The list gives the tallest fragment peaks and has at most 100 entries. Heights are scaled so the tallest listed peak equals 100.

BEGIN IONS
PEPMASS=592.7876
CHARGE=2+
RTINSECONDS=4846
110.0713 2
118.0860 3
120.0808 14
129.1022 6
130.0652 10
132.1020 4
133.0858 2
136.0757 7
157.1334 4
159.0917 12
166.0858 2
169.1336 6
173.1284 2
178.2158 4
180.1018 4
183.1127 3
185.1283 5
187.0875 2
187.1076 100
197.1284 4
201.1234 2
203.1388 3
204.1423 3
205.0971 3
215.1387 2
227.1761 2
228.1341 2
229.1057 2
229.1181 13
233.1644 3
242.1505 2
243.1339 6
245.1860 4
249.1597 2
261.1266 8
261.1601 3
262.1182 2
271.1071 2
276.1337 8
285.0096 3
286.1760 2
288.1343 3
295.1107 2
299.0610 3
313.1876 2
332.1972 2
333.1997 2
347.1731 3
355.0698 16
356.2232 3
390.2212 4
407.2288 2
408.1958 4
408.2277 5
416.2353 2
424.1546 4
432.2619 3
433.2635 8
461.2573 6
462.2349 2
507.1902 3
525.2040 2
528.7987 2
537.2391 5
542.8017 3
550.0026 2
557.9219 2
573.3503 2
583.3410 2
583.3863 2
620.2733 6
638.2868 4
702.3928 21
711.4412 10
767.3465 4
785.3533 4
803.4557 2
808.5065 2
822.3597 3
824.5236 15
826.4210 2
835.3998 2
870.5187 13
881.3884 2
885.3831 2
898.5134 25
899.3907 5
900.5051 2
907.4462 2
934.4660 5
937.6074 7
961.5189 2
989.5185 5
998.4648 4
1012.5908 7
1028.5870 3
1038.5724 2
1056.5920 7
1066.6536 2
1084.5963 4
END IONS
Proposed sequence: IM(+15.99)FETFNVPA
Estimated confidence: 0.99
Alternative assignments: n/a
Modified residues: oxidation on M2; Intensity explained: 33%; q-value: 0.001; Neutral mass: 1183.561 Da
Labelled peaks: 120.0808 [immonium F]; 187.1076 [y2]; 197.1284 [b2-CH4SO]; 261.1266 [b2]; 286.1760 [y3]; 408.1958 [b3]; 424.1546 [internal M(+15.99)FE]; 462.2349 [internal TFNV]; 525.2040 [internal M(+15.99)FET]; 537.2391 [b4]; 620.2733 [b5-H2O]; 638.2868 [b5]; 767.3465 [b6-H2O]; 785.3533 [b6]; 835.3998 [b7-CH4SO]; 881.3884 [b7-H2O]; 899.3907 [b7]; 934.4660 [b8-CH4SO]; 998.4648 [b8]
Likely also present: KLLEVQILEV (2+), giving 118.0860 [y1]; 711.4412 [b6]; 824.5236 [b7]; 937.6074 [b8]; 1066.6536 [b9]

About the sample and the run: Material from Homo sapiens was analysed. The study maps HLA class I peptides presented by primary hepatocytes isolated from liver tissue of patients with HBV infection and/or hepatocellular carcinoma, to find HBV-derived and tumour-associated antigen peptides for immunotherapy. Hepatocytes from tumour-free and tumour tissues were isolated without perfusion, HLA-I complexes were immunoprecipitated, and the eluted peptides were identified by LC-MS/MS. The peptides were not produced by a protease digestion step. MS/MS on Orbitrap Fusion Lumos, fragmentation by HCD.